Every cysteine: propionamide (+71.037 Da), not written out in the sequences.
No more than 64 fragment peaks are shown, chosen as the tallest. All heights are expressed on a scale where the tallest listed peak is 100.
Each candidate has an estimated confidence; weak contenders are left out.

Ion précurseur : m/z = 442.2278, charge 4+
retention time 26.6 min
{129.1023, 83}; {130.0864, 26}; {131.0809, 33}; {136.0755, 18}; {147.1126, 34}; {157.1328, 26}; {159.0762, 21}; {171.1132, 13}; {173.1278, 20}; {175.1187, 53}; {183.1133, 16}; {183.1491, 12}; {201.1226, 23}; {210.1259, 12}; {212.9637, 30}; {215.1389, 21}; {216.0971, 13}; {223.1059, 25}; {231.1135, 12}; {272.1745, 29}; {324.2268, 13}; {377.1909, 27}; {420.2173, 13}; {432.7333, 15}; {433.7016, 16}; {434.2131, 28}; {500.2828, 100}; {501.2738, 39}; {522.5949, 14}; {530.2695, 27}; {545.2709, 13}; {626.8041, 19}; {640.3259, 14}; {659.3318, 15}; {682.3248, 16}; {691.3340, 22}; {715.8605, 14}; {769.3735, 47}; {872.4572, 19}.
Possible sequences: {"LSAIQ[Deamidated]HDQPM[Oxidation]KPLDR": "75%", "LSAIQHDQ[Deamidated]PM[Oxidation]KPLDR": "15%"}
Localization is not certain.
Annotated peaks, assuming the first: 175.1187 [y1], 500.2828 [y4], 872.4572 [y7], 626.8041 [y10^2+], 691.3340 [y11^2+], 522.5949 [y13^3+], 201.1226 [b2], 682.3248 [b12^2+], 659.3318 [y11-64^2+], 183.1133 [b2-18], 173.1278 [a2]

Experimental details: Source organism: Bos taurus. Proteins were digested with trypsin. Run on Q Exactive HF.